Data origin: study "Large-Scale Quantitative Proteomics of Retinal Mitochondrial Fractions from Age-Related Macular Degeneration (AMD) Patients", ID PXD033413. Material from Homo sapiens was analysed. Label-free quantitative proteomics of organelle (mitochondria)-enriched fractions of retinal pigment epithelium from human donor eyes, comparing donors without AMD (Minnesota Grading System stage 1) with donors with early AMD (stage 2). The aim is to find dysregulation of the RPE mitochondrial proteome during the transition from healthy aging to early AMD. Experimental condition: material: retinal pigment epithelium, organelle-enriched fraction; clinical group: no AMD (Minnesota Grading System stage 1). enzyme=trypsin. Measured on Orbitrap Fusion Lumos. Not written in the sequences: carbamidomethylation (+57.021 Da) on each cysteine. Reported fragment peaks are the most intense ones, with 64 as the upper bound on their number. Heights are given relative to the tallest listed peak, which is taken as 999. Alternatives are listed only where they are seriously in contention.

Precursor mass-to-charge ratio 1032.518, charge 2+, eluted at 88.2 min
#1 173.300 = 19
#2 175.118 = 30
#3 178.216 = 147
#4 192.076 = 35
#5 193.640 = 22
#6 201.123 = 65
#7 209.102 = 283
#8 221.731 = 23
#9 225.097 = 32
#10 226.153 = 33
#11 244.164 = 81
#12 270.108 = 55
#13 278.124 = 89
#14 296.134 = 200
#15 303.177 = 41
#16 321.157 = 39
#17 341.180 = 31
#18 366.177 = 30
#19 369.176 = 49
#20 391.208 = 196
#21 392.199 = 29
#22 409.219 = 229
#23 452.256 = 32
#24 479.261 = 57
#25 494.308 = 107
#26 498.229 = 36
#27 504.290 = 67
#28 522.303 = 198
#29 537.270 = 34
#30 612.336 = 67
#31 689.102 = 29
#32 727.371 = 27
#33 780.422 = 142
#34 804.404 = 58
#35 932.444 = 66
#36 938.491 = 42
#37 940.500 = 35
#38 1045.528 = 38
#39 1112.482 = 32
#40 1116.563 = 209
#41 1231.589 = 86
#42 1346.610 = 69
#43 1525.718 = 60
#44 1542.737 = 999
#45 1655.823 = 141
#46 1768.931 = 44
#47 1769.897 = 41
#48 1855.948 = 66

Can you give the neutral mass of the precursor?
2063.021 Da, which is the difference m/z − 1.00728 multiplied by 2.

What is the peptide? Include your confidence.
AHSLLPVDDAINGLSEEQR [secure]

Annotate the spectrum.
y1 = 175.12, internal-SL = 201.12, b2 = 209.10, internal-HS = 225.10, b3-H2O = 278.12, b3 = 296.13, y2 = 303.18, b4-H2O = 391.21, b4 = 409.22, a5 = 494.31, b5-H2O = 504.29, b5 = 522.30, y8 = 932.44, y9 = 1045.53, y10 = 1116.56, y11 = 1231.59, y12 = 1346.61, y14-NH3 = 1525.72, y14 = 1542.74, y15 = 1655.82, y16 = 1768.93, y17 = 1855.95

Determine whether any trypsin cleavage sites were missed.
There are none.